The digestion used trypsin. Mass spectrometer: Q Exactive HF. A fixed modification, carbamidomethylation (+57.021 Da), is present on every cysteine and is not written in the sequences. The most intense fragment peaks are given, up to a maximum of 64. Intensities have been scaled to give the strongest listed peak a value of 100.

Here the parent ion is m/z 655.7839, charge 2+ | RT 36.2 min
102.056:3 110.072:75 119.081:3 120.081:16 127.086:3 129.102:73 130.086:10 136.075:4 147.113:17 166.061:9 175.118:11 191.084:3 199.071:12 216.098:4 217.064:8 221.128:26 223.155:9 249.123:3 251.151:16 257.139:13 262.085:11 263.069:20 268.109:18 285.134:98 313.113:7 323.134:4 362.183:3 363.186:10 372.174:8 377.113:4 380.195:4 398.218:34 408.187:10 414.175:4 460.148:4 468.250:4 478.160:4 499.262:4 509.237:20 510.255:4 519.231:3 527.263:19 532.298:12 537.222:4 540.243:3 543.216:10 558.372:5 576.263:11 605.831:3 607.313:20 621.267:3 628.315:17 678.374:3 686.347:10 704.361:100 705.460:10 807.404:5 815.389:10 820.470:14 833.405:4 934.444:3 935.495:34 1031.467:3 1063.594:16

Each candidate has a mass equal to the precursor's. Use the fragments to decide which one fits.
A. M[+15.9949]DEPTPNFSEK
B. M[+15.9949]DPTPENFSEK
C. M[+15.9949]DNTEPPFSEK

C; M[+15.9949]DNTEPPFSEK. The b and y ions that match come to 4 for A, 4 for B and 10 for C.

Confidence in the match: high, 99%
Assignments: 147.113 (y1), 363.186 (y3), 510.255 (y4), 607.313 (y5), 704.361 (y6), 833.405 (y7), 934.444 (y8), 263.069 (b2), 377.113 (b3), 478.160 (b4), 129.102 (y1-H2O), 130.086 (y1-NH3), 686.347 (y6-H2O), 815.389 (y7-H2O), 1031.467 (y9-NH3), 199.071 (b2-CH4SO), 313.113 (b3-CH4SO), 460.148 (b4-H2O), 102.056 (immonium E), 120.081 (immonium F)